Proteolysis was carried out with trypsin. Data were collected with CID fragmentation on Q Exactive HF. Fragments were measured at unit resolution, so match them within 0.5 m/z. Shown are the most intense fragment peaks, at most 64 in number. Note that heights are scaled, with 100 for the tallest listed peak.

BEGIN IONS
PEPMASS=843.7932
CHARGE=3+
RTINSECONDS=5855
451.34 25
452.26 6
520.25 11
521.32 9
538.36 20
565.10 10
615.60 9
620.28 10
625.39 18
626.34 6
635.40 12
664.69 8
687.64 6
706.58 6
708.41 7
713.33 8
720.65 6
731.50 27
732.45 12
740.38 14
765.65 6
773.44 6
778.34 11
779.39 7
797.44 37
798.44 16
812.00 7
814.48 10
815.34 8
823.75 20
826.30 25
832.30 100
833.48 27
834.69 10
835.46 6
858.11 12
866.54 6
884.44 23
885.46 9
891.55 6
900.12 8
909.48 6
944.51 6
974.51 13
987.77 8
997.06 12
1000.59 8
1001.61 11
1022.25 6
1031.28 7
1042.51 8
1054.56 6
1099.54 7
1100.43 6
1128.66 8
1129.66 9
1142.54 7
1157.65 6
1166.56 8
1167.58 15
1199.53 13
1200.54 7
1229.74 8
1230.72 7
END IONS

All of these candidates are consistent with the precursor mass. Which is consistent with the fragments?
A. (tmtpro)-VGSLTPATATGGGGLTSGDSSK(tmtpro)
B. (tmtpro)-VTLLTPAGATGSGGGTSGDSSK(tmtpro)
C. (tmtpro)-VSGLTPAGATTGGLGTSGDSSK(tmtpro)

It's B: (tmtpro)-VTLLTPAGATGSGGGTSGDSSK(tmtpro).

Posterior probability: 99%
Fragment annotation: 451.34 [y1]; 538.36 [y2]; 625.39 [y3]; 740.38 [y4]; 797.44 [y5]; 884.44 [y6]; 1042.51 [y8]; 1099.54 [y9]; 900.12 [y18++]; 731.50 [b4]; 1000.59 [b7]; 1128.66 [b9]; 1229.74 [b10]; 687.64 [b12++]; 823.75 [b16++]; 866.54 [y6-H2O]; 1054.56 [y21-H2O++]; 858.11 [b17-H2O++]; 814.48 [b16-H2O++ or b5-H2O]; 452.26 [y1 13C]; 626.34 [y3 13C]; 732.45 [b4 13C]; 798.44 [y5 13C]; 885.46 [y6 13C]; 1230.72 [b10 13C]